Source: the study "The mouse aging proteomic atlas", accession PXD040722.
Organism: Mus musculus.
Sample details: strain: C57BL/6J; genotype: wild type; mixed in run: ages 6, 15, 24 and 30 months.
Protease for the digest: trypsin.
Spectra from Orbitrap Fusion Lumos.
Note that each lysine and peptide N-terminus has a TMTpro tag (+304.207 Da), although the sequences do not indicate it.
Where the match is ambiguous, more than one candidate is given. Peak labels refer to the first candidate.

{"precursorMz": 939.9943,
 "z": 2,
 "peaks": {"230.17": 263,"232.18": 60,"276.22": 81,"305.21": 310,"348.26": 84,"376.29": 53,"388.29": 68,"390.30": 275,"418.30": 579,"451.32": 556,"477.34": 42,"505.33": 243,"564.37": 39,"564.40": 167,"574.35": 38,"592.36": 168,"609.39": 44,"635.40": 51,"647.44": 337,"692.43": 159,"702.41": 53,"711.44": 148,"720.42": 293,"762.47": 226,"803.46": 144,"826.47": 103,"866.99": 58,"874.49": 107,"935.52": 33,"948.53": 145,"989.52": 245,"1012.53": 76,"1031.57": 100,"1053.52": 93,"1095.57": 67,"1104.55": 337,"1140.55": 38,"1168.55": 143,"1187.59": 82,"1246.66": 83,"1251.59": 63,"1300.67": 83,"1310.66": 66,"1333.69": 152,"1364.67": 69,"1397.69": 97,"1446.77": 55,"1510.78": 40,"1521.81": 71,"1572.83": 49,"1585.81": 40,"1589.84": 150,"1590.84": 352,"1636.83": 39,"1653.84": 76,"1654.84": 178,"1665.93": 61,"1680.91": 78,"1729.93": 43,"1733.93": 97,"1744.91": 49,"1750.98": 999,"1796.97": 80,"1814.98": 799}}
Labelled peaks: y1 +K (451.32) | y2 +L (564.40) | y3 +M[+15.9949] (711.44) | y4 +D (826.47) | y6 +AD (1012.53) | b1 +L (418.30) | b2 +S (505.33) | b3 +S (592.36) | b4 +Q (720.42) | b7 +M[+15.9949]AD (1053.52) | b8 +D (1168.55) | y3-CH4SO (647.44) | y4-CH4SO (762.47) | y6-CH4SO (948.53) | y7-CH4SO (1095.57) | y9-CH4SO (1310.66) | y10-CH4SO (1397.69) | b3-H2O (574.35) | b4-H2O (702.41) | b5-CH4SO (803.46) | b6-CH4SO (874.49) | b7-CH4SO (989.52) | b8-CH4SO (1104.55) | b9-CH4SO (1251.59) | b10-CH4SO (1364.67) | a1 (390.30) | a2 (477.34) | a3 (564.37) | a4 (692.43) | a8 (1140.55) | intact tag (305.21)
Rank 1: LSSQM[+15.9949]ADDM[+15.9949]LK (confidence 0.99)
Modified residues: oxidation on M5 and oxidation on M9
Formula: C66[13C]14H137N15[15N]4O27S2
Calculated mass: 1877.9724 Da
Precursor mass error: +0.9 ppm
Backbone bonds with an ion: 9 of 10
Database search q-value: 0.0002
Source protein: 2-amino-3-ketobutyrate coenzyme A ligase, mitochondrial (Gcat, O88986)
Protein positions: 355-365
Species: Mus musculus
Measured neutral mass: 1877.974 Da
Stretches of unproven order: A6-D7